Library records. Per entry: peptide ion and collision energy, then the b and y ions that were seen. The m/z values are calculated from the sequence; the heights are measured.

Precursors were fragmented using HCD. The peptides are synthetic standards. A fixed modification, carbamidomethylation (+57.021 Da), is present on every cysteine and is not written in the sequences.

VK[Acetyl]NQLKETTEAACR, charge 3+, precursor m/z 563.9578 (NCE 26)
175.119	2	y1+
270.181	26	b2+
335.150	5	y2+
354.161	4	y6++
384.224	3	b3+
406.187	13	y3+
441.756	6	b7++
477.224	26	y4+
492.280	9	b8++
512.283	6	b4+
533.253	11	y9++
542.803	1	b9++
589.795	10	y10++
606.266	25	y5+
607.325	4	b10++
625.367	11	b5+
642.843	3	b11++
653.825	6	y11++
707.314	20	y6+
710.846	100	y12++
795.899	33	y13++
808.362	11	y7+
882.504	5	b7+
937.404	12	y8+
983.552	4	b8+
1065.499	3	y9+
1178.583	1	y10+

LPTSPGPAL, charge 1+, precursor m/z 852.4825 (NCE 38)
203.139	8	y2+
211.144	14	b2+
300.192	87	y3+
312.192	7	b3+
357.213	43	y4+
399.224	9	b4+
454.266	100	y5+
541.298	13	y6+
553.298	2	b6+
721.388	2	b8+
739.398	4	y8+

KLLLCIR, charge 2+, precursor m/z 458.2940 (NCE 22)
175.119	4	y1+
242.186	14	b2+
288.203	2	y2+
355.270	7	b3+
394.247	2	y6++
448.234	14	y3+
468.354	5	b4+
561.318	29	y4+
628.385	2	b5+
674.402	100	y5+
741.469	2	b6+
787.486	82	y6+

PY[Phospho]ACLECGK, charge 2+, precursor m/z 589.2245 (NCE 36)
147.113	34	y1+
204.134	62	y2+
341.090	90	b2+
364.165	100	y3+
412.127	55	b3+
493.208	29	y4+
572.157	99	b4+
606.292	18	y5+
685.242	32	b5+
766.322	21	y6+
814.284	25	b6+
837.359	33	y7+
974.315	2	b7+
1080.389	27	y8+

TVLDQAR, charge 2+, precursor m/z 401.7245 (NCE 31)
175.119	8	y1+
201.123	18	b2+
246.156	2	y2+
301.666	1	y5++
374.215	24	y3+
489.242	21	y4+
602.326	100	y5+
701.394	3	y6+

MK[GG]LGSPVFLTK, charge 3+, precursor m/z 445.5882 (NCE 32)
147.113	21	y1+
248.160	67	y2+
254.660	5	y4++
316.165	3	b5++
352.721	28	y6++
361.245	31	y3+
364.692	6	b6++
374.186	9	b2+
487.270	7	b3+
508.313	100	y4+
544.291	6	b4+
607.381	31	y5+
631.323	70	b5+
704.434	25	y6+
728.376	2	b6+
791.466	1	y7+
827.444	6	b7+
848.488	6	y8+
961.572	2	y9+